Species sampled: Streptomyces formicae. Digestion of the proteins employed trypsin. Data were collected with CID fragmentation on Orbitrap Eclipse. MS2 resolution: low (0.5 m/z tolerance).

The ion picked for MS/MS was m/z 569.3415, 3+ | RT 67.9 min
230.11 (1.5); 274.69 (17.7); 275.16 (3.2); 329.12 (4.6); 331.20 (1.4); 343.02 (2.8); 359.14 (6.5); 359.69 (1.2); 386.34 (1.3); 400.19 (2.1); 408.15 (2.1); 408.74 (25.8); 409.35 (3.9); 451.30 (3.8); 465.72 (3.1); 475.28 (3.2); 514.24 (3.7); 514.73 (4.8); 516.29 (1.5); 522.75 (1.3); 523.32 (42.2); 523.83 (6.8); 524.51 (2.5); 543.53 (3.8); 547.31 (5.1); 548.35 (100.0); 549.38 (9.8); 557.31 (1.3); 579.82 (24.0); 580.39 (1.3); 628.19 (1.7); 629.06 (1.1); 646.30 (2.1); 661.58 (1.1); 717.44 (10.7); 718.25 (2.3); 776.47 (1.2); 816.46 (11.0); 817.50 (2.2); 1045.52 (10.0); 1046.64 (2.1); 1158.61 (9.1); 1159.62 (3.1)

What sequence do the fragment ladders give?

A precursor at m/z 569.3415 with charge 3+ means a neutral mass of 1705.003 Da.

y series, read from the C-terminus, beginning at water plus a proton (19.018):
y1 451.30: +432.28 = K(+304.21)
y2 548.35: +97.05 = P
y4 776.47: +228.12 = possibly D + L/I, or E + V, or M + P, or N + N (order not shown)
What is left from the last y ion to MH+: 929.54 = unidentified residues

From the N-terminus, the b series, with one proton (1.007) as its origin:
b2 475.28: +474.27 = possibly A + V, or G + L/I, after taking off the terminal +304.21 (order not shown)
b4 646.30: +171.02 = possibly G + N (order not shown)
b5 717.44: +71.14 = A
b6 816.46: +99.02 = V
b8 1045.52: +229.06 = possibly D + N, or Q + T (order not shown)
b9 1158.61: +113.09 = L/I
Remaining mass between the last b ion and MH+ - H2O: 529.39 = possibly K(+304.21) + P (order not shown)

Joining the ladders at b 816.46 and y 776.47: 114.09 = N
Joining the ladders at b 1045.52 and y 776.47: 114.97 = D

Result: <gap 474.27><gap 171.02>AVNDLPK(+304.21), incomplete where a mass is shown. L = Leu or Ile.

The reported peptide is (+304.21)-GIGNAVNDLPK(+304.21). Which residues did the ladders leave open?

The gap of 474.27 is (+304.21)-GI, calculated 474.313.
The gap of 171.02 is GN, calculated 171.064.
Its calculated mass is 1705.002 Da, and the precursor gives 1705.003.

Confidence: almost certain
What each peak is: 274.69 = y2^2 | 359.14 = b5^2 | 408.74 = b6^2 | 451.30 = y1 | 465.72 = b7^2 | 475.28 = b2 | 523.32 = b8^2 | 548.35 = y2 | 549.38 = y2 13C | 579.82 = b9^2 | 646.30 = b4 | 717.44 = b5 | 718.25 = b5 13C | 776.47 = y4 | 816.46 = b6 | 817.50 = b6 13C | 1045.52 = b8 | 1046.64 = b8 13C | 1158.61 = b9 | 1159.62 = b9 13C